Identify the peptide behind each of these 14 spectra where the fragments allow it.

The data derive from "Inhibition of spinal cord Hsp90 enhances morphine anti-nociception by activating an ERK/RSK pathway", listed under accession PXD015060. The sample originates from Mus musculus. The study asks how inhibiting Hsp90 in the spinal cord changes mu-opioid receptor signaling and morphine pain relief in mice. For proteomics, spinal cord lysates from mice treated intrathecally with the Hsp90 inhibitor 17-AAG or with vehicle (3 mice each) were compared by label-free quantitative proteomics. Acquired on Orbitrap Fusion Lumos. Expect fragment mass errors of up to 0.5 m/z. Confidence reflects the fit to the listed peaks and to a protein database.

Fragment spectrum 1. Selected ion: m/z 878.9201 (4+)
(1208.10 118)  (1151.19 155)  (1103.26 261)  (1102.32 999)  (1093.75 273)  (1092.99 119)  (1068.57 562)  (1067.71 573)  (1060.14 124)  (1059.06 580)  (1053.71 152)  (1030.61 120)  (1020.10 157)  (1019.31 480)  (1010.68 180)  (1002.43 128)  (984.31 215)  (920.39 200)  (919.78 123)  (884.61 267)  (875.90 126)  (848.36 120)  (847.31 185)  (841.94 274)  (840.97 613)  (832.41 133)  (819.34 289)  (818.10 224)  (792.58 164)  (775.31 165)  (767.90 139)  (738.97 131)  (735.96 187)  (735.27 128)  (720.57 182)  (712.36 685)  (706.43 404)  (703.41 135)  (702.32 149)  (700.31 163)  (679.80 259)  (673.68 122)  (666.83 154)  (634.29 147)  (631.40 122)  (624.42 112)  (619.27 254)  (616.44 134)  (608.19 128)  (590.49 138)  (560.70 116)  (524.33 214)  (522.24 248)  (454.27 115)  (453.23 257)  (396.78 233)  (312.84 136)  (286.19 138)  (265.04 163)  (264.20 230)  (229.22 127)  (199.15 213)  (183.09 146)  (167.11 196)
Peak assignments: y4^2 at 264.20 | y5 at 624.42 | y5^2 at 312.84 | y7^2 at 396.78 | y10^2 at 524.33 | y12^2 at 616.44 | y16^2 at 840.97 | y17^2 at 884.61 | y20^2 at 1019.31 | y22^2 at 1151.19 | y22^3 at 767.90 | y23^2 at 1208.10 | b2 at 199.15 | b3 at 286.19 | b9 at 1002.43 | y10-NH3 at 1030.61 | y21-H3PO4^2 at 1053.71 | b9-H2O at 984.31 | y7 or y15^2 at 792.58 | y22-H3PO4^2 or y21^2 at 1102.32
Sequences that fit: {"TPSPPEEPS(+79.97)PLPS(+79.97)PTASPNHTLAPASPAPVRPR": 0.25, "TPS(+79.97)PPEEPSPLPS(+79.97)PTASPNHTLAPASPAPVRPR": 0.20, "TPSPPEEPS(+79.97)PLPSPTAS(+79.97)PNHTLAPASPAPVRPR": 0.15, "TPSPPEEPS(+79.97)PLPSPT(+79.97)ASPNHTLAPASPAPVRPR": 0.10, "other": 0.30}
Same sequence; the site is what is uncertain.

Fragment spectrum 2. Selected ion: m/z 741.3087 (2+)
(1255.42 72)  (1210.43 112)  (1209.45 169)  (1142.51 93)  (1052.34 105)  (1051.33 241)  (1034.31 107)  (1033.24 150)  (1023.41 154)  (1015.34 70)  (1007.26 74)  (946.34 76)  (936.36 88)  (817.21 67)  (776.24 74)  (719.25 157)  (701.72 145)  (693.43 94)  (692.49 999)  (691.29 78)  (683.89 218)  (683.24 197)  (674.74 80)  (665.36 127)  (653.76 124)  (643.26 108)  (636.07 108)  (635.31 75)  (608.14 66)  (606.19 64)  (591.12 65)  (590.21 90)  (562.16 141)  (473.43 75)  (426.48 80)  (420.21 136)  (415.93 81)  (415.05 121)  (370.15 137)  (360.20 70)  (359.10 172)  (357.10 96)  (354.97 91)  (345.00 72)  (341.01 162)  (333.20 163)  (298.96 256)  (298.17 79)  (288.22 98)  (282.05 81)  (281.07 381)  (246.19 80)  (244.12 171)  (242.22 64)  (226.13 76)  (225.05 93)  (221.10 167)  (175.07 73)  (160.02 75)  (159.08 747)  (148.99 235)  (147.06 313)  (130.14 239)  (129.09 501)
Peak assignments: y1 at 147.06 | y2 at 333.20 | y3 at 420.21 | y6 at 665.36 | b2 at 244.12 | b7 at 817.21 | b4-H3PO4 at 370.15 | b6-H3PO4 at 590.21 | b7-H3PO4 at 719.25 | b8-H3PO4 at 776.24 | a1 at 129.09 | p-H3PO4^2 at 692.49 | immonium W at 159.08
Sequences that fit: {"RSGS(+79.97)GYEGSTSWK": 0.80, "RS(+79.97)GSGYEGSTSWK": 0.20}
Same sequence; the site is what is uncertain.
Source protein: C-type lectin domain family 2 member L (Clec2l, P0C7M9) | Taxon: Mus musculus

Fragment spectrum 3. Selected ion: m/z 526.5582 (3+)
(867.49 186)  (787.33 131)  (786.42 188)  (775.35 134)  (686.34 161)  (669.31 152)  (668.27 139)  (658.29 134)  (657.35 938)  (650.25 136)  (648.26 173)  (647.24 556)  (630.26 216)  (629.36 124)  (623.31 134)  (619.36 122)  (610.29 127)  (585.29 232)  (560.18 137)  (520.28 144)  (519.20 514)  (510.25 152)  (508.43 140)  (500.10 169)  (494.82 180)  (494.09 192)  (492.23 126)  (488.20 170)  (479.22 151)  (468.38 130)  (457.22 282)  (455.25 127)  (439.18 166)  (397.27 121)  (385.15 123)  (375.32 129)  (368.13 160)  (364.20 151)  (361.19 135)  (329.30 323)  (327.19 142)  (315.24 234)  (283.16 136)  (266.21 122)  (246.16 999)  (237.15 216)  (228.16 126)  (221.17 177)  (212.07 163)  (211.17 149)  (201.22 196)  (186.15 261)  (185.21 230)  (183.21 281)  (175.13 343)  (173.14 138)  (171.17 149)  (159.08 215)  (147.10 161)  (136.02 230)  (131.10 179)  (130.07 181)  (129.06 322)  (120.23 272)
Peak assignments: y1 at 175.13 | y2 at 246.16 | y3 at 361.19 | y5 at 519.20 | y6 at 647.24 | b2 at 159.08 | y6-NH3 at 630.26 | b7-H3PO4 at 585.29 | b8-H3PO4 at 686.34 | y2-H2O or b3-H3PO4 at 228.16 | b6-H3PO4 or b9-H2O^2 at 457.22 | p-H3PO4^3 at 494.09 | immonium F at 120.23 | y5 iso1 at 520.28 | y6 iso1 at 648.26
Sequences that fit: {"SAS(+79.97)TGAQTFQSADAR": 0.50, "SASTGAQT(+79.97)FQSADAR": 0.20, "SAST(+79.97)GAQTFQSADAR": 0.15, "S(+79.97)ASTGAQTFQSADAR": 0.10}
Same sequence; the site is what is uncertain.
Source protein: Sodium- and chloride-dependent glycine transporter 2 (Slc6a5, Q761V0) | Taxon: Mus musculus

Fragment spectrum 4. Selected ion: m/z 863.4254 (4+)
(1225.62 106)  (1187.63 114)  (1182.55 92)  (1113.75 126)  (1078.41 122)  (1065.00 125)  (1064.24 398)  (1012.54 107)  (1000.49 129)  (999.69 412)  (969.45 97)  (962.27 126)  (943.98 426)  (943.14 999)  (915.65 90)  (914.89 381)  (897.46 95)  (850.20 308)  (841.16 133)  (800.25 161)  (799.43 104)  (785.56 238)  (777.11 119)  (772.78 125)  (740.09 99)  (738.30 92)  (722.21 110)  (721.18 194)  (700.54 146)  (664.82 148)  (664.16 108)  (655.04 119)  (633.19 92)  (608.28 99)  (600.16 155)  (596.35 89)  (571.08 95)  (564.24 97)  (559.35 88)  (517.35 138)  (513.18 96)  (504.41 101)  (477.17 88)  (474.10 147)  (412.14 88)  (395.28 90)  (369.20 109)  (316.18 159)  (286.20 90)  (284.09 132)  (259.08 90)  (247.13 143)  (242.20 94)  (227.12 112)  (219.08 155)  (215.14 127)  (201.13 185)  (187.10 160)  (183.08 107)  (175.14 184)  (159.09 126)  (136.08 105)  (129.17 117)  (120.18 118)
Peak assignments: y1 at 175.14 | y6 at 700.54 | y11^2 at 600.16 | y13^2 at 721.18 | y14^2 at 785.56 | y15^2 at 850.20 | y16^2 at 914.89 | y17^2 at 943.14 | y18^2 at 999.69 | y19^2 at 1064.24 | b2 at 201.13 | b5 at 517.35 | b5^2 at 259.08 | b11 at 1225.62 | y2-H2O at 286.20 | b2-H2O at 183.08 | b6-H2O at 596.35 | b11-H3PO4^2 or y10^2 at 564.24 | b10 or b20-H3PO4^2 at 1078.41 | y20^2 or b21-H3PO4^2 at 1113.75 | immonium F at 120.18
Sequences that fit: {"AEKTSPT(+79.97)PSVFVELGEEELEAVTARPEAVER": 0.75, "AEKTSPTPS(+79.97)VFVELGEEELEAVTARPEAVER": 0.10, "AEKTS(+79.97)PTPSVFVELGEEELEAVTARPEAVER": 0.10}
Same sequence; the site is what is uncertain.
Source protein: Bcl-2-like protein 13 (Bcl2l13, P59017) | Taxon: Mus musculus

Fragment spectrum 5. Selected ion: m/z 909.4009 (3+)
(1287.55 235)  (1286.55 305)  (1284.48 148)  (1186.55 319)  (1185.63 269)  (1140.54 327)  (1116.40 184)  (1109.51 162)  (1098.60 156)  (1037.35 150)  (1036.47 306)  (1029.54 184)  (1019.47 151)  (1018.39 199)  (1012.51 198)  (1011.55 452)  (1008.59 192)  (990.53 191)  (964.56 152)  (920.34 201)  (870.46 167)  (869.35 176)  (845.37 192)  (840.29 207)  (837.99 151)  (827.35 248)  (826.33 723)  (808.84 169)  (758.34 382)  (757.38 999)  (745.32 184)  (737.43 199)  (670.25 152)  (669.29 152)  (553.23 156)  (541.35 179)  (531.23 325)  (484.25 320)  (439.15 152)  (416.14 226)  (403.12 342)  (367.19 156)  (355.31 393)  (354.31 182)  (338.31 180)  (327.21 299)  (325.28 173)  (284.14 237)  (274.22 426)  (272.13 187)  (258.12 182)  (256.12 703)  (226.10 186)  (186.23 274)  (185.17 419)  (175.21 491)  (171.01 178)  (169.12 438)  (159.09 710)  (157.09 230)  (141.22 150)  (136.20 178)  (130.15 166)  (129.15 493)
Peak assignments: y1 at 175.21 | y2 at 274.22 | y3 at 403.12 | y4 at 531.23 | y6 at 757.38 | y9 at 1109.51 | b19^2 at 1098.60 | y1-H2O at 157.09 | y2-H2O at 256.12 | y7-H3PO4 at 826.33 | y9-H3PO4 at 1011.55 | y10-H3PO4 at 1140.54 | b8-H3PO4 at 840.29 | b8-H2O at 920.34 | b9-NH3 at 1018.39 | b10-H3PO4 at 1036.47 | immonium W at 159.09 | y6 iso1 at 758.34 | y7-H3PO4 iso1 at 827.35 | y9-H3PO4 iso1 at 1012.51 | b9-NH3 iso1 at 1019.47 | b10-H3PO4 iso1 at 1037.35
Sequences that fit: {"ETS(+79.97)PTRGEPVPAWEGKS(+79.97)PEQEVR": 0.60, "ET(+79.97)SPTRGEPVPAWEGKS(+79.97)PEQEVR": 0.20, "ETSPT(+79.97)RGEPVPAWEGKS(+79.97)PEQEVR": 0.15}
Same sequence; the site is what is uncertain.
Source protein: Microtubule-associated protein 1A (Map1a, Q9QYR6) | Taxon: Mus musculus

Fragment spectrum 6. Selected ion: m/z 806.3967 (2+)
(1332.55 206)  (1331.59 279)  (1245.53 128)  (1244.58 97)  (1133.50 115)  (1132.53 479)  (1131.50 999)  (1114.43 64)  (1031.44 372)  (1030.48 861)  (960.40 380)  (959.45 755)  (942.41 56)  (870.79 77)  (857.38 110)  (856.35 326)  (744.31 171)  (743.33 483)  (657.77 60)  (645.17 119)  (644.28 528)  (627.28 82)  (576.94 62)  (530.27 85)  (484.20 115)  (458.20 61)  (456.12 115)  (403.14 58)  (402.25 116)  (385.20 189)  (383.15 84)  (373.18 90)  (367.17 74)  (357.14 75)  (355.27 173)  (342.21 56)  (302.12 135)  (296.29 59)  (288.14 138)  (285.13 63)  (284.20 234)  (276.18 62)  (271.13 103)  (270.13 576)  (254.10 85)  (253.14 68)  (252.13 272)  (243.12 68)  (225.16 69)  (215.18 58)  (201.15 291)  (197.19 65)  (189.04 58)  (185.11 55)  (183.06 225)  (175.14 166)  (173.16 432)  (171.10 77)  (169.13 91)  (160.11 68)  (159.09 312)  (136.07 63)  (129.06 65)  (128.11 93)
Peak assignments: y1 at 175.14 | y2 at 288.14 | y3 at 402.25 | y4 at 530.27 | y5 at 644.28 | y6 at 743.33 | y7 at 856.35 | y8 at 959.45 | y9 at 1030.48 | y10 at 1131.50 | y11 at 1244.58 | b2 at 201.15 | y3-NH3 at 385.20 | y5-NH3 at 627.28 | y8-NH3 at 942.41 | y10-NH3 at 1114.43 | b2-H2O at 183.06 | b4-H3PO4 at 383.15 | b5-H3PO4 at 484.20 | a2 at 173.16 | b3-H3PO4 or y2-H2O at 270.13 | y5 iso1 at 645.17 | y6 iso1 at 744.31 | y7 iso1 at 857.38 | y8 iso1 at 960.40 | y9 iso1 at 1031.44 | y10 iso1 at 1132.53
Sequences that fit: {"VTS(+79.97)LTACLVNQNLR": 0.70, "VT(+79.97)SLTACLVNQNLR": 0.30}
Same sequence; the site is what is uncertain.
Source protein: Thy-1 membrane glycoprotein (Thy1, P01831) | Taxon: Mus musculus

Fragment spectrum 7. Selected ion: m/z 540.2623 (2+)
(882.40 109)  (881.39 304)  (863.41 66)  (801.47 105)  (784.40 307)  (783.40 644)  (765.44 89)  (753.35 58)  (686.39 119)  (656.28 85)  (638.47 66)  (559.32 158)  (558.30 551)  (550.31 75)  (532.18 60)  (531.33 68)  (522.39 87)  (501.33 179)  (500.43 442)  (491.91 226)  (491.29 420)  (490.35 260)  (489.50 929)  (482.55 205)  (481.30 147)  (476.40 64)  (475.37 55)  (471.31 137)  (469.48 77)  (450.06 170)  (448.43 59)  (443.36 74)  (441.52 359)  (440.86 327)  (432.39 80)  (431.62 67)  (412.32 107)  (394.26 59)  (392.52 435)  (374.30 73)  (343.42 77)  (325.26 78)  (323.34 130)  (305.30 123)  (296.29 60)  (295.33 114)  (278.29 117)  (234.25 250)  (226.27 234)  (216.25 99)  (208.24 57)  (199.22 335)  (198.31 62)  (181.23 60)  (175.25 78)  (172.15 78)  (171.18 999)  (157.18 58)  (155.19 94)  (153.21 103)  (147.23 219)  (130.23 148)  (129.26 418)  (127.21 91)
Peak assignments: y1 at 147.23 | y2 at 234.25 | y3 at 305.30 | y5 at 489.50 | y6 at 656.28 | y8 at 881.39 | y8^2 at 441.52 | b2 at 199.22 | y1-H2O at 129.26 | y2-H2O at 216.25 | y4-H2O at 374.30 | y5-H2O at 471.31 | y6-H3PO4 at 558.30 | y6-H2O at 638.47 | y7-H3PO4 at 686.39 | y8-H3PO4 at 783.40 | y8-H2O at 863.41 | y9-H3PO4^2 at 440.86 | b2-H2O at 181.23 | b3-H2O at 278.29 | a2 at 171.18 | y4 or y8-H3PO4^2 at 392.52 | p-H3PO4^2 at 491.29 | p-H2O^2 at 531.33 | y5 iso1 at 490.35 | y6-H3PO4 iso1 at 559.32 | y8 iso1 at 882.40
Sequences that fit: {"TPPKS(+79.97)PSASK": 0.60, "TPPKSPS(+79.97)ASK": 0.35}
Same sequence; the site is what is uncertain.
Source protein: Microtubule-associated protein tau (Mapt, P10637) | Taxon: Mus musculus

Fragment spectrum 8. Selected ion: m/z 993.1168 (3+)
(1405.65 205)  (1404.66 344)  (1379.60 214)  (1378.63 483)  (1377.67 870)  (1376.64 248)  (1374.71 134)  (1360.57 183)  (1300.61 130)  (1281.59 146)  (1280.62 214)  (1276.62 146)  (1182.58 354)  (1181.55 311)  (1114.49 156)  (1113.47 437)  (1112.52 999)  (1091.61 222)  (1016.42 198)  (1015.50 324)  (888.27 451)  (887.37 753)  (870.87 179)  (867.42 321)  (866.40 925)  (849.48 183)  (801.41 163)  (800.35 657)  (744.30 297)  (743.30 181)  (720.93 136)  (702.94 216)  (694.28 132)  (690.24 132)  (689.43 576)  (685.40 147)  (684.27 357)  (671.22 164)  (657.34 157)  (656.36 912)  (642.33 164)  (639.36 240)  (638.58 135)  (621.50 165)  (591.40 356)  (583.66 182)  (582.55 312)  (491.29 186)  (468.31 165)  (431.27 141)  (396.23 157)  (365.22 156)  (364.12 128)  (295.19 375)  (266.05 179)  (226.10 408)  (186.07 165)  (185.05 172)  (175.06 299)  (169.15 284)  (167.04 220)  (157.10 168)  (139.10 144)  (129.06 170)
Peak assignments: y1 at 175.06 | y3 at 431.27 | y5 at 656.36 | y6 at 743.30 | y7 at 800.35 | y8 at 887.37 | y9 at 1015.50 | y10 at 1112.52 | b2 at 185.05 | b6 at 684.27 | b12 at 1374.71 | y11-H3PO4 at 1181.55 | y11-H3PO4^2 at 591.40 | y12-H3PO4 at 1280.62 | y12-H2O at 1360.57 | y13-H3PO4 at 1377.67 | y13-H3PO4^2 at 689.43 | b2-H2O at 167.04 | b12-H3PO4 at 1276.62 | b13-H3PO4 at 1404.66 | b13-H3PO4^2 at 702.94 | a2 or y1-H2O at 157.10 | y15^2 or b8-H3PO4 at 866.40 | y5 iso1 at 657.34 | b6 iso1 at 685.40 | y7 iso1 at 801.41 | y8 iso1 at 888.27 | y9 iso1 at 1016.42 | y10 iso1 at 1113.47 | y12-H3PO4 iso1 at 1281.59 | b13-H3PO4 iso1 at 1405.65
Sequences that fit: {"SPSQQRLS(+79.97)PQGQQPVS(+79.97)PQSGSPQQQR": 0.80, "S(+79.97)PSQQRLSPQGQQPVS(+79.97)PQSGSPQQQR": 0.15}
Same sequence; the site is what is uncertain.
Source protein: Synapsin-3 (Syn3, Q8JZP2) | Taxon: Mus musculus

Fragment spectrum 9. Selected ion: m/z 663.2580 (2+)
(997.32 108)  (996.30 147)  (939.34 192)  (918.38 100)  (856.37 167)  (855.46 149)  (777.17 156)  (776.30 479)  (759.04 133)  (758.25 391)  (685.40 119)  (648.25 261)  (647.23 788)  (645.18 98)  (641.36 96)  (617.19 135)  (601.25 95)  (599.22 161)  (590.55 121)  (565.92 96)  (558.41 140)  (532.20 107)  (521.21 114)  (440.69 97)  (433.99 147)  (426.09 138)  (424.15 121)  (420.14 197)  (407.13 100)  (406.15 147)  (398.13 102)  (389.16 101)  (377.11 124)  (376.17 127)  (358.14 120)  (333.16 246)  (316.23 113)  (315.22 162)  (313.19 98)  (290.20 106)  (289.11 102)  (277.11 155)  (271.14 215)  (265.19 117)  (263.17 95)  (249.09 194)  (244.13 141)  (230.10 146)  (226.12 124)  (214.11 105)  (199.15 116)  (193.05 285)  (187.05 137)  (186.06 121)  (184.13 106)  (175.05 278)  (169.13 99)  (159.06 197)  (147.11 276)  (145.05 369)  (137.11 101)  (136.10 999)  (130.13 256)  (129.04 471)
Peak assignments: y1 at 147.11 | y2 at 333.16 | y3 at 420.14 | y4 at 521.21 | b2 at 145.05 | b4 at 289.11 | y1-H2O at 129.04 | y2-H2O at 315.22 | y6-H3PO4 at 647.23 | y7-H3PO4 at 776.30 | y8-H3PO4 at 939.34 | y9-H3PO4 at 996.30 | b3-H2O at 214.11 | b4-H2O at 271.14 | a5 at 424.15 | immonium Y at 136.10 | immonium W at 159.06 | y6-H3PO4 iso1 at 648.25 | y7-H3PO4 iso1 at 777.17 | y9-H3PO4 iso1 at 997.32
Sequences that fit: {"SGSGYEGS(+79.97)TSWK": 0.75, "SGSGYEGST(+79.97)SWK": 0.20}
Same sequence; the site is what is uncertain.
Source protein: C-type lectin domain family 2 member L (Clec2l, P0C7M9) | Taxon: Mus musculus

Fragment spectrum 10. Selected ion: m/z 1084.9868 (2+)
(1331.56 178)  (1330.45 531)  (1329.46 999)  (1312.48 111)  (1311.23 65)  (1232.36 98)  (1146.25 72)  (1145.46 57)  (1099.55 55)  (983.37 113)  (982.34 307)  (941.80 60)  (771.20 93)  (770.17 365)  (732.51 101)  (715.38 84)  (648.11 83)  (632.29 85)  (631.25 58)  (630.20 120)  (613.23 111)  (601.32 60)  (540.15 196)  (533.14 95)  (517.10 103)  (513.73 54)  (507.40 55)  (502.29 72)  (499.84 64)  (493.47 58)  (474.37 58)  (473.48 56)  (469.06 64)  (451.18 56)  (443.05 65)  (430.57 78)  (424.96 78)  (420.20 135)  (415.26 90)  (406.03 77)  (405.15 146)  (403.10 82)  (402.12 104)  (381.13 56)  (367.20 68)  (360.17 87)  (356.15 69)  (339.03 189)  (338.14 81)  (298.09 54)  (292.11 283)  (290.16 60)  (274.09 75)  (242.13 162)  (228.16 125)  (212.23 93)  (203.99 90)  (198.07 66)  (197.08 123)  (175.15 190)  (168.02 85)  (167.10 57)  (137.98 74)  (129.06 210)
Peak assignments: y1 at 175.15 | y2 at 338.14 | y4 at 540.15 | y6 at 770.17 | y8 at 982.34 | y9 at 1145.46 | y10 at 1312.48 | b2 at 292.11 | b3 at 420.20 | b4 at 533.14 | b2-H2O at 274.09 | b3-H2O at 402.12 | b5-NH3 at 630.20 | b5-NH3 iso1 at 631.25 | y6 iso1 at 771.20 | y8 iso1 at 983.37
Sequences that fit: {"KYQLNLPS(+79.97)YPDTECVYR": 0.85, "KYQLNLPSY(+79.97)PDTECVYR": 0.05}
Same sequence; the site is what is uncertain.
Chemical formula: C94H142N23O32PS | Calculated mass: 2167.9650 Da | Precursor mass error: -2.7 ppm | Cleavages seen: 10 of 16 | Source protein: NAD(P)H-hydrate epimerase (Naxe, Q8K4Z3) | Taxon: Mus musculus

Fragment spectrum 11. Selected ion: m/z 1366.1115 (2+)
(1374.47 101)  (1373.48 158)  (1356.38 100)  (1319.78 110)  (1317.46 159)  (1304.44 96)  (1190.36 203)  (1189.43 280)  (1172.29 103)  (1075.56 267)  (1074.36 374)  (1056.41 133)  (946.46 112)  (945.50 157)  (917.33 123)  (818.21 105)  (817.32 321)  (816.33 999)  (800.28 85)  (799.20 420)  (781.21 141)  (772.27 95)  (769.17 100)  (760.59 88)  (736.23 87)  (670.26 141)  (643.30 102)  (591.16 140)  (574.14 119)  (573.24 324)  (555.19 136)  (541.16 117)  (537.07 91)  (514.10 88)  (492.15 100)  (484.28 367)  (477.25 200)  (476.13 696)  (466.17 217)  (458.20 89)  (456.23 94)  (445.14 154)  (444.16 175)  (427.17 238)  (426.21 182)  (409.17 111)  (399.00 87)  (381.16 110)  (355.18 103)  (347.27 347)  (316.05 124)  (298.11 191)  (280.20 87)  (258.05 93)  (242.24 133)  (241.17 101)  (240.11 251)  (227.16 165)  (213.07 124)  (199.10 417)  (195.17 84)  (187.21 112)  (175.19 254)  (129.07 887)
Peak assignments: y1 at 175.19 | y3 at 347.27 | y4 at 476.13 | y5 at 591.16 | y7 at 816.33 | y8 at 945.50 | y9 at 1074.36 | y10 at 1189.43 | y11 at 1304.44 | b2 at 227.16 | b3 at 355.18 | b4 at 484.28 | b5 at 541.16 | b6 at 670.26 | b7 at 799.20 | y4-H2O at 458.20 | y5-H2O at 573.24 | y9-H2O at 1056.41 | y12-H2O at 1373.48 | b4-H2O at 466.17 | b7-H2O at 781.21 | a2 at 199.10 | a4 at 456.23 | p-H2O^2 at 1356.38 | y4 iso1 at 477.25 | y5-H2O iso1 at 574.14 | b7 iso1 at 800.28 | y7 iso1 at 817.32 | y8 iso1 at 946.46 | y9 iso1 at 1075.56 | y10 iso1 at 1190.36 | y12-H2O iso1 at 1374.47
Sequences that fit: {"LLKEGEEPT(+79.97)VYSDDEEPKDETAR isolated at M+1": 0.55, "LLKEGEEPTVYS(+79.97)DDEEPKDETAR isolated at M+1": 0.40}
Same sequence; the site is what is uncertain.
Source protein: Membrane-associated progesterone receptor component 1 (Pgrmc1, O55022) | Taxon: Mus musculus

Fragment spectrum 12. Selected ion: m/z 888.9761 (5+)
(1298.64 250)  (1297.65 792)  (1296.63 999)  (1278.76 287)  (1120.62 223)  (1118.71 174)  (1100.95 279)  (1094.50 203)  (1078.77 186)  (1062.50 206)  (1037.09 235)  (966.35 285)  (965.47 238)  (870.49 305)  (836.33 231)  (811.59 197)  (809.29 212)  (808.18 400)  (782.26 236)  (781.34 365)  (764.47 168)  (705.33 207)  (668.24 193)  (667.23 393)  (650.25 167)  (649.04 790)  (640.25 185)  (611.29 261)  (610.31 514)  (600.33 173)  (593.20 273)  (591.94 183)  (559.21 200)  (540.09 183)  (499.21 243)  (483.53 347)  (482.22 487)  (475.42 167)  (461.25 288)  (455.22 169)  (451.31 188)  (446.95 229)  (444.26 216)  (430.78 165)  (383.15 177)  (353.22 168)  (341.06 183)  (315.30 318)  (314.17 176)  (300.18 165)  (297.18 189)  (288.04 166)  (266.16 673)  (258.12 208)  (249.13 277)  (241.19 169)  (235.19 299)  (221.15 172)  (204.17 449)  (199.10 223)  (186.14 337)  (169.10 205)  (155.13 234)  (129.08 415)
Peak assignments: no assignments
Sequences that fit: no peptide assigned

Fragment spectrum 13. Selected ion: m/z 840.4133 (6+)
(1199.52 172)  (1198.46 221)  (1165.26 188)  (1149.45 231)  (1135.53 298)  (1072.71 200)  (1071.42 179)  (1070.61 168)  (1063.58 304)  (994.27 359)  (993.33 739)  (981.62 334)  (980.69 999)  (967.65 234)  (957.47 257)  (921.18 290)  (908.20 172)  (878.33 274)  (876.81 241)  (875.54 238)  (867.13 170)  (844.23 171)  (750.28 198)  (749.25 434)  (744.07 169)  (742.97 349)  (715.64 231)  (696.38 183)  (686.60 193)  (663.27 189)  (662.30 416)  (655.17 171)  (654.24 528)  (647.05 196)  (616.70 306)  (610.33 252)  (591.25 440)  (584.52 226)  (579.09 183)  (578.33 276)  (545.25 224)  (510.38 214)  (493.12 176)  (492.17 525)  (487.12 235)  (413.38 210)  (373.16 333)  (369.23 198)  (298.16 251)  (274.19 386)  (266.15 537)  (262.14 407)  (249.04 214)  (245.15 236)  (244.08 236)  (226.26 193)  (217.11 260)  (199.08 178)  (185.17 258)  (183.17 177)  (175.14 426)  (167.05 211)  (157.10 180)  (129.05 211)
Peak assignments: no assignments
Sequences that fit: no confident match

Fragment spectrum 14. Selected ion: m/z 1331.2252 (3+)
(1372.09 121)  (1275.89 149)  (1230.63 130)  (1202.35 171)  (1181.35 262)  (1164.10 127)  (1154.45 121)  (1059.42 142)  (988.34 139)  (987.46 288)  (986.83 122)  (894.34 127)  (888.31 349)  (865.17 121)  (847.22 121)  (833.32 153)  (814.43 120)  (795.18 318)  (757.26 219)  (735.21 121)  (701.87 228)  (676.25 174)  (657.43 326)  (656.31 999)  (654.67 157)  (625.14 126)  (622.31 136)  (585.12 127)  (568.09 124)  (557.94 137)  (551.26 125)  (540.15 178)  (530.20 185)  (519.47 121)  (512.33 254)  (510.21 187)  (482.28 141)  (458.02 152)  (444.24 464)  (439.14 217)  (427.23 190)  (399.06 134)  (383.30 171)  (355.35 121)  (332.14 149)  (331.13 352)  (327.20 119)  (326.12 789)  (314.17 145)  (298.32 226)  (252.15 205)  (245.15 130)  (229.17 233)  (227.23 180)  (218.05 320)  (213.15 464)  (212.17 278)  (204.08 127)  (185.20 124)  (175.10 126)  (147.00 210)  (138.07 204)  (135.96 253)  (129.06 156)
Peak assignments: no assignments
Sequences that fit: unknown